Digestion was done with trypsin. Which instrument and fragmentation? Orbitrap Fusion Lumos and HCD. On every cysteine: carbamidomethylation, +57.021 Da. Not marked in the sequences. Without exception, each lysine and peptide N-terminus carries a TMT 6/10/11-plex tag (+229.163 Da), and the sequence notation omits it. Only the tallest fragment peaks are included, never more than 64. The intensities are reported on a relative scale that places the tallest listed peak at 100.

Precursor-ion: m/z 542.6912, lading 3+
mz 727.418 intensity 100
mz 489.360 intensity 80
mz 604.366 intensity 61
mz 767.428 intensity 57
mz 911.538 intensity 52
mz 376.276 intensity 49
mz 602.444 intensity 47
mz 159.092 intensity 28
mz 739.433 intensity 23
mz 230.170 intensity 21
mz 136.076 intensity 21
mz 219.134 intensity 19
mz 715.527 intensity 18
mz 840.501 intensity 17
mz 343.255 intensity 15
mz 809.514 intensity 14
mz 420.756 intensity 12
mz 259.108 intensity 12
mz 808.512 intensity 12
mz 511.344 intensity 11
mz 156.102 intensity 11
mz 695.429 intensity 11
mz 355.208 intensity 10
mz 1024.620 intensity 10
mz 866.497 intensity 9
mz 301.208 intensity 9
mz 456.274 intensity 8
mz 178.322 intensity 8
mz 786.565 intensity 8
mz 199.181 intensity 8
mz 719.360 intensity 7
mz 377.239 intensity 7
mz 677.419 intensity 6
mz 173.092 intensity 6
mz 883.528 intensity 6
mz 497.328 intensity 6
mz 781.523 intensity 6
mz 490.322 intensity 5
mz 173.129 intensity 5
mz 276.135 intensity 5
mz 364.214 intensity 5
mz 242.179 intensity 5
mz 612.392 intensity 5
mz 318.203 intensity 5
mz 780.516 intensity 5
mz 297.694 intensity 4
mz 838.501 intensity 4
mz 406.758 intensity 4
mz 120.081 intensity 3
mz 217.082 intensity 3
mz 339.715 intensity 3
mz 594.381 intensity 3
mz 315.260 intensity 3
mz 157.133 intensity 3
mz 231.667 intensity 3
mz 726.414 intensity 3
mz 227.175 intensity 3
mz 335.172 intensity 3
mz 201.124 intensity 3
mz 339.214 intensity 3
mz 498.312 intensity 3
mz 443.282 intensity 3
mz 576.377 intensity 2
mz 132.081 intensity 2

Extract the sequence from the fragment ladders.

The precursor at m/z 542.6912, charge 3+, has a neutral mass of 1625.052 Da.

Reading from the C-terminal end, the y series starts at water plus a proton (19.018):
y1 376.276: +357.258 = K(+229.16)
y2 489.360: +113.084 = L/I
y3 602.444: +113.084 = L/I
y4 715.527: +113.083 = L/I
y5 786.565: +71.038 = A
The gap from the last y ion to the whole peptide (MH+) is 839.49, which corresponds to an unresolved gap

b ladder, starting at 1.007 for a proton, read from the N-terminus:
b1 301.208: +300.201 = A with the terminal +229.16
b3 511.344: +210.136 = possibly L/I + P
b4 612.392: +101.048 = T
b5 727.418: +115.026 = D
b6 840.501: +113.083 = L/I
b7 911.538: +71.037 = A
b8 1024.620: +113.082 = L/I
Subtract the last b ion from the whole peptide (MH+, less water): 583.43 = an unresolved gap

Partial sequence: A[210.136]TDLALLLK. L is written for L/I.

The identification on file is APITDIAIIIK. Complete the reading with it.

210.136 Da is PI, whose residues add up to 210.137.
Total: 1625.053 Da calculated, 1625.052 Da from the precursor.

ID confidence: very strong
Matched peaks:
- b5, 727.418
- y2, 489.360
- b7, 911.538
- y1, 376.276
- y3, 602.444
- tag ion, 230.170
- y4, 715.527
- b6, 840.501
- b3, 511.344
- b8, 1024.620
- b1, 301.208
- y5, 786.565
- int. II-CO, 199.181
- b4, 612.392
- int. TD, 217.082
- b4-H2O, 594.381
- int. II, 227.175